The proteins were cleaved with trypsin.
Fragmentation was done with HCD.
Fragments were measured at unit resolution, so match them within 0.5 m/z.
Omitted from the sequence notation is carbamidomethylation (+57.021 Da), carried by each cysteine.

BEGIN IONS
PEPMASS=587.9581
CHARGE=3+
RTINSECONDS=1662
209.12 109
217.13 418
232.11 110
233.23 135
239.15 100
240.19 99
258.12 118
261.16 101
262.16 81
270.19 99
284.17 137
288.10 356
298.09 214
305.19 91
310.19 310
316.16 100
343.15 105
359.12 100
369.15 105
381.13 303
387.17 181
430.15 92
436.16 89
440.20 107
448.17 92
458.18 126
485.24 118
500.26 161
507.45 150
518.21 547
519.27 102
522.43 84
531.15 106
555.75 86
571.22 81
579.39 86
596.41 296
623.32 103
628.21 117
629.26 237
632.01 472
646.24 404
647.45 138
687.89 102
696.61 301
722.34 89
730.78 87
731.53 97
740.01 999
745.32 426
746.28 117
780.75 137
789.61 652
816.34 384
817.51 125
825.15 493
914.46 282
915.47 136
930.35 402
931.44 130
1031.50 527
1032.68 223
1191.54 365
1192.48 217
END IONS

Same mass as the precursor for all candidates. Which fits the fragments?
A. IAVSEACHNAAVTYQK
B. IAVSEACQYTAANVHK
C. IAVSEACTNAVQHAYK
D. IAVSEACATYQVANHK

It is C, IAVSEACTNAVQHAYK. Compare the matched b and y ions: 15 for A, 12 for B, 19 for C and 13 for D.

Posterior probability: 99%
Peak identities:
| m/z | ion |
|---|---|
| 310.19 | y2 |
| 381.13 | y3 |
| 518.21 | y4 |
| 646.24 | y5 |
| 745.32 | y6 |
| 816.34 | y7 |
| 930.35 | y8 |
| 1031.50 | y9 |
| 1191.54 | y10 |
| 596.41 | y10²⁺ |
| 632.01 | y11²⁺ |
| 696.61 | y12²⁺ |
| 740.01 | y13²⁺ |
| 789.61 | y14²⁺ |
| 825.15 | y15²⁺ |
| 284.17 | b3 |
| 571.22 | b6 |
| 628.21 | y5-H2O |
| 629.26 | y5-NH3 |
| 730.78 | y13-H2O²⁺ |
| 343.15 | a4 |
| 519.27 | y4 iso1 |
| 746.28 | y6 iso1 |
| 817.51 | y7 iso1 |
| 931.44 | y8 iso1 |
| 1032.68 | y9 iso1 |
| 1192.48 | y10 iso1 |